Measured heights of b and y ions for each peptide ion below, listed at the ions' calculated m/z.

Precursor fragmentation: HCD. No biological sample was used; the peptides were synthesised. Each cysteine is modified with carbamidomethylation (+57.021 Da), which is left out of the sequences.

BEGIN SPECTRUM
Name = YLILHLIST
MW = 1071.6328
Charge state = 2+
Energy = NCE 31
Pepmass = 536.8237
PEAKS
ion 120.066: 64 y1
ion 207.098: 80 y2
ion 277.155: 81 b2
ion 320.694: 10 b5^2
ion 377.237: 10 b6^2
ion 390.239: 18 b3
ion 433.266: 7 y4
ion 503.323: 9 b4
ion 570.325: 26 y5
ion 640.382: 72 b5
ion 683.409: 19 y6
ion 753.466: 100 b6
ion 796.493: 40 y7
ion 866.550: 30 b7
ion 909.577: 13 y8
ion 953.582: 6 b8
END SPECTRUM

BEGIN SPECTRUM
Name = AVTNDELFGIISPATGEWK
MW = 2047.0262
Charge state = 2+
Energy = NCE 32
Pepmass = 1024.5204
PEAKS
ion 147.113: 5 y1
ion 171.113: 12 b2
ion 272.160: 5 b3
ion 333.192: 20 y2
ion 386.203: 2 b4
ion 462.235: 4 y3
ion 501.230: 10 b5
ion 519.256: 21 y4
ion 620.304: 28 y5
ion 630.273: 10 b6
ion 691.341: 7 y6
ion 743.357: 7 b7
ion 788.394: 100 y7
ion 875.426: 90 y8
ion 890.425: 5 b8
ion 947.447: 6 b9
ion 988.510: 67 y9
ion 1060.531: 3 b10
ion 1101.594: 17 y10
ion 1158.615: 78 y11
ion 1305.684: 62 y12
ion 1418.768: 16 y13
ion 1547.810: 6 y14
ion 1662.837: 4 y15
END SPECTRUM

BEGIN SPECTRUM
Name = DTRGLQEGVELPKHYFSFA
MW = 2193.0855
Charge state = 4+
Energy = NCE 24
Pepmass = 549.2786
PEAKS
ion 217.082: 5 b2
ion 237.123: 10 y2
ion 272.148: 10 b5^2
ion 324.155: 2 y3
ion 336.177: 40 b6^2
ion 373.183: 4 b3
ion 400.698: 28 b7^2
ion 429.209: 7 b8^2
ion 430.204: 5 b4
ion 471.224: 2 y4
ion 478.743: 4 b9^2
ion 498.751: 2 y8^2
ion 508.589: 2 y13^3
ion 543.289: 49 b5
ion 551.275: 12 y14^3
ion 555.293: 7 y9^2
ion 575.297: 4 b15^3
ion 599.807: 1 b11^2
ion 619.814: 19 y10^2
ion 624.320: 4 b16^3
ion 648.333: 4 b12^2
ion 653.330: 14 b17^3
ion 660.011: 9 y17^3
ion 669.348: 15 y11^2
ion 671.347: 21 b6
ion 693.693: 4 y18^3
ion 697.859: 93 y12^2
ion 702.353: 6 b18^3
ion 762.380: 100 y13^2
ion 800.390: 2 b7
ion 826.409: 9 y14^2
ion 857.411: 4 b8
ion 979.492: 1 b17^2
ion 996.494: 5 y8
END SPECTRUM

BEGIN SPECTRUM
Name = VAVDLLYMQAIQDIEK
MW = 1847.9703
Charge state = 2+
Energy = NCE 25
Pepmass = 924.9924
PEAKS
ion 147.113: 5 y1
ion 171.113: 9 b2
ion 270.181: 4 b3
ion 276.155: 9 y2
ion 385.208: 10 b4
ion 389.239: 4 y3
ion 498.292: 21 b5
ion 504.266: 16 y4
ion 611.376: 24 b6
ion 632.325: 22 y5
ion 745.409: 16 y6
ion 774.440: 16 b7
ion 816.446: 27 y7
ion 839.940: 2 y14^2
ion 905.480: 8 b8
ion 944.505: 31 y8
ion 1033.539: 7 b9
ion 1075.545: 59 y9
ion 1104.576: 13 b10
ion 1217.660: 6 b11
ion 1238.609: 100 y10
ion 1345.718: 2 b12
ion 1351.693: 39 y11
ion 1460.745: 2 b13
ion 1464.777: 7 y12
ion 1573.829: 2 b14
ion 1579.804: 12 y13
END SPECTRUM

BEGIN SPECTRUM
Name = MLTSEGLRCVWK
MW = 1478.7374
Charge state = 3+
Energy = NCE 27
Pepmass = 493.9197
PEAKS
ion 147.113: 3 y1
ion 245.132: 8 b2
ion 333.192: 3 y2
ion 459.753: 2 y7^2
ion 524.274: 2 y8^2
ion 567.790: 10 y9^2
ion 618.314: 100 y10^2
ion 674.856: 40 y11^2
END SPECTRUM

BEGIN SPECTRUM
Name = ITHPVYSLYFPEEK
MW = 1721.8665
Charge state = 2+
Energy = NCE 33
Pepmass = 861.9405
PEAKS
ion 147.113: 10 y1
ion 215.139: 3 b2
ion 276.155: 26 y2
ion 352.198: 64 b3
ion 405.198: 5 y3
ion 449.251: 2 b4
ion 502.251: 100 y4
ion 548.319: 7 b5
ion 649.319: 33 y5
ion 686.345: 5 y11^2
ion 711.382: 6 b6
ion 724.366: 5 b12^2
ion 754.875: 15 y12^2
ion 798.414: 5 b7
ion 805.398: 2 y13^2
ion 812.383: 15 y6
ion 911.499: 7 b8
ion 925.467: 6 y7
ion 1012.499: 11 y8
ion 1074.562: 12 b9
ion 1175.562: 16 y9
ion 1221.630: 9 b10
ion 1274.630: 7 y10
ion 1371.683: 56 y11
ion 1447.726: 1 b12
ion 1508.742: 1 y12
END SPECTRUM

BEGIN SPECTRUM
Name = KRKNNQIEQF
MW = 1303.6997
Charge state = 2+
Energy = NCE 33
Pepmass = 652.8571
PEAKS
ion 166.086: 19 y1
ion 285.203: 10 b2
ion 294.145: 25 y2
ion 385.225: 17 b6^2
ion 441.767: 44 b7^2
ion 506.288: 67 b8^2
ion 527.341: 9 b4
ion 570.318: 100 b9^2
ion 641.384: 15 b5
ion 769.443: 29 b6
ion 882.527: 43 b7
ion 1011.569: 81 b8
END SPECTRUM

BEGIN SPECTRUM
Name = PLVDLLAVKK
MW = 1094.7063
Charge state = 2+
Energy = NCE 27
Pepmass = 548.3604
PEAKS
ion 147.113: 14 y1
ion 211.144: 69 b2
ion 275.208: 13 y2
ion 310.213: 18 b3
ion 374.276: 6 y3
ion 425.239: 16 b4
ion 443.292: 5 y8^2
ion 445.313: 10 y4
ion 499.834: 11 y9^2
ion 538.324: 8 b5
ion 558.397: 12 y5
ion 651.408: 6 b6
ion 671.481: 14 y6
ion 722.445: 13 b7
ion 786.508: 40 y7
ion 821.513: 10 b8
ion 885.577: 100 y8
ion 949.608: 2 b9
ion 998.661: 23 y9
END SPECTRUM

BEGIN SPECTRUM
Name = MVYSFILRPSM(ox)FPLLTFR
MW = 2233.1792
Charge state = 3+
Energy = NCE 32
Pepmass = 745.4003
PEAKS
ion 175.119: 8 y1
ion 231.116: 47 b2
ion 322.187: 1 y2
ion 373.732: 3 y6^2
ion 394.180: 7 b3
ion 423.235: 3 y3
ion 481.212: 3 b4
ion 536.319: 4 y4
ion 612.826: 3 y10^2
ion 649.403: 3 y5
ion 690.876: 11 y11^2
ion 747.419: 28 y12^2
ion 803.961: 28 y13^2
ion 877.495: 35 y14^2
ion 893.524: 3 y7
ion 906.483: 1 b15^2
ion 921.011: 53 y15^2
ion 1002.542: 100 y16^2
ion 1010.549: 1 b8
ion 1052.077: 10 y17^2
ion 1224.645: 7 y10
END SPECTRUM

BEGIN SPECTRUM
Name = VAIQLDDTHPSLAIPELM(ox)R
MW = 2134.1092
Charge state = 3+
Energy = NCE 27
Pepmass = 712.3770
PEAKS
ion 171.113: 38 b2
ion 175.119: 2 y1
ion 284.197: 15 b3
ion 331.171: 15 y5^2
ion 412.255: 12 b4
ion 435.238: 3 y3
ion 525.340: 5 b5
ion 571.816: 8 y10^2
ion 640.345: 6 y11^2
ion 645.838: 3 b12^2
ion 661.334: 54 y5
ion 681.357: 5 b13^2
ion 690.869: 12 y12^2
ion 748.382: 10 y13^2
ion 774.418: 11 y6
ion 805.896: 46 y14^2
ion 845.455: 9 y7
ion 862.438: 100 y15^2
ion 926.467: 63 y16^2
ion 958.539: 4 y8
ion 983.009: 38 y17^2
ion 993.500: 2 b9
ion 1018.528: 22 y18^2
ion 1045.571: 4 y9
ion 1142.624: 32 y10
ion 1361.706: 3 b13
ion 1474.790: 2 b14
END SPECTRUM

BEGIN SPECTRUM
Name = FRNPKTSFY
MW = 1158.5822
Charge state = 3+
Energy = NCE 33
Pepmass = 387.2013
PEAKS
ion 182.081: 100 y1
ion 209.614: 1 b3^2
ion 304.177: 28 b2
ion 322.187: 7 b5^2
ion 323.166: 2 y5^2
ion 329.150: 2 y2
ion 372.711: 9 b6^2
ion 416.227: 13 b7^2
ion 418.220: 60 b3
ion 489.761: 2 b8^2
ion 515.273: 11 b4
ion 643.367: 35 b5
ion 744.415: 3 b6
ion 831.447: 6 b7
END SPECTRUM

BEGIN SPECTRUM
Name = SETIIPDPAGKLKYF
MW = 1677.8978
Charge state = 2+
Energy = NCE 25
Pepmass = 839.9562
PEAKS
ion 217.082: 7 b2
ion 318.130: 32 b3
ion 329.150: 9 y2
ion 431.214: 79 b4
ion 457.245: 6 y3
ion 462.271: 2 y8^2
ion 544.298: 33 b5
ion 568.311: 16 y10^2
ion 570.329: 2 y4
ion 624.853: 11 y11^2
ion 675.885: 5 b13^2
ion 681.395: 2 y12^2
ion 731.919: 7 y13^2
ion 755.445: 2 y6
ion 756.377: 2 b7
ion 757.417: 18 b14^2
ion 923.535: 30 y8
ion 1038.562: 3 y9
ion 1135.615: 100 y10
ion 1222.668: 4 b12
ion 1248.699: 11 y11
ion 1350.763: 4 b13
ion 1361.783: 1 y12
END SPECTRUM

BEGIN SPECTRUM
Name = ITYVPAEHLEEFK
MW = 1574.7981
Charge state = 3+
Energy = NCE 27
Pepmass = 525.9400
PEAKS
ion 147.113: 2 y1
ion 215.139: 17 b2
ion 294.181: 6 y2
ion 378.202: 2 b3
ion 501.748: 1 y8^2
ion 550.275: 100 y9^2
ion 552.266: 1 y4
ion 599.809: 14 y10^2
ion 665.350: 1 y5
ion 681.340: 9 y11^2
ion 731.864: 8 y12^2
ion 802.409: 2 y6
ion 931.452: 1 y7
ion 1002.489: 1 y8
ion 1099.542: 18 y9
END SPECTRUM